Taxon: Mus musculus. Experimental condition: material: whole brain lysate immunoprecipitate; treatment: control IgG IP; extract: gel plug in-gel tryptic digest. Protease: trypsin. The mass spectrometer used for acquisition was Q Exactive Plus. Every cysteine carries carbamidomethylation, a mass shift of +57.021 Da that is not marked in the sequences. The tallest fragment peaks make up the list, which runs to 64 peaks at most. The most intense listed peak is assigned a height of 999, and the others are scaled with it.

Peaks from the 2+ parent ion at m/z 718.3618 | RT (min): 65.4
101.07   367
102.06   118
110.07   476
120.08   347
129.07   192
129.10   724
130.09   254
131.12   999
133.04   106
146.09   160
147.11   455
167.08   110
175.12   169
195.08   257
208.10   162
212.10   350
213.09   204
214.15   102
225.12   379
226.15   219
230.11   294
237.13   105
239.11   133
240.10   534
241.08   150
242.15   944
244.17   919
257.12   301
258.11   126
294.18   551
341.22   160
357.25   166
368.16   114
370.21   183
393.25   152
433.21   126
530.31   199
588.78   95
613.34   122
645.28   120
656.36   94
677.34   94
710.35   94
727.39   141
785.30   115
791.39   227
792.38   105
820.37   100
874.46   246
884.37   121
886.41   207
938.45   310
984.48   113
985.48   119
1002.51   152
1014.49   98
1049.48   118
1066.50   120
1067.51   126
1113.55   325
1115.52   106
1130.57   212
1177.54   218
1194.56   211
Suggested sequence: LQQQFNM(+15.99)HVFK, near certain
PTMs: oxidation on M7
Formula: C65H98N18O17S
Explained intensity: 48%
Backbone bonds with an ion: 9 of 10
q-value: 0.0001
Source protein: Unconventional myosin-Va (Myo5a, Q99104)
Position in protein: 461-471
Neutral mass: 1434.709 Da
Peak identities: 101.07 = imm(Q) | 110.07 = imm(H) | 120.08 = imm(F) | 129.10 = y1-H2O | 130.09 = y1-NH3 | 147.11 = y1 | 214.15 = a2 | 225.12 = b2-NH3 | 242.15 = b2 | 294.18 = y2 | 370.21 = b3 | 393.25 = y3 | 530.31 = y4 | 613.34 = y5-CH4SO | 677.34 = y5 | 727.39 = y6-CH4SO | 791.39 = y6 | 874.46 = y7-CH4SO | 938.45 = y7 | 1002.51 = y8-CH4SO | 1049.48 = y8-NH3 | 1066.50 = y8 | 1067.51 = y8 M+1 | 1130.57 = y9-CH4SO | 1177.54 = y9-NH3 | 1194.56 = y9